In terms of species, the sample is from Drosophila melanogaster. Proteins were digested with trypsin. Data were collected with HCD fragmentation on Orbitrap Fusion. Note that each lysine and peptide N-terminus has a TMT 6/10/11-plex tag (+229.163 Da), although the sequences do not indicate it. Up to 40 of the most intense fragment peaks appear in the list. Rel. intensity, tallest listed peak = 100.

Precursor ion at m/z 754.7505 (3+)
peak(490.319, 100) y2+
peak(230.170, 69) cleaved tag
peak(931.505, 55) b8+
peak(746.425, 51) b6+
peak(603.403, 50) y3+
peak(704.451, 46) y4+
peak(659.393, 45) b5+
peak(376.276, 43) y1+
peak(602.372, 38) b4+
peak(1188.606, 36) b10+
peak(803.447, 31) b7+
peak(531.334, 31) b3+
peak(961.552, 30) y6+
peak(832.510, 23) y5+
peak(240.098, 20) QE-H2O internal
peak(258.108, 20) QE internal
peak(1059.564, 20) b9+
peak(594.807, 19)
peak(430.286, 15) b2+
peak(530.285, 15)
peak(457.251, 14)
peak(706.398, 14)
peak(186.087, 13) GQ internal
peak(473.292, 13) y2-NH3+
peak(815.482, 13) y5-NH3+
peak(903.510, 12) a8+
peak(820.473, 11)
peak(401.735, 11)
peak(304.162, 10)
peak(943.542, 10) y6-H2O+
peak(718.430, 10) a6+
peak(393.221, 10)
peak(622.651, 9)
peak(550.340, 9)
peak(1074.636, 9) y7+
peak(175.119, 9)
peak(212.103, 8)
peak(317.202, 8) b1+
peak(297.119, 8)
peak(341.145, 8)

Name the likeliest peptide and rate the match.
SLTAGSGQQEIEQTINK, probability 99%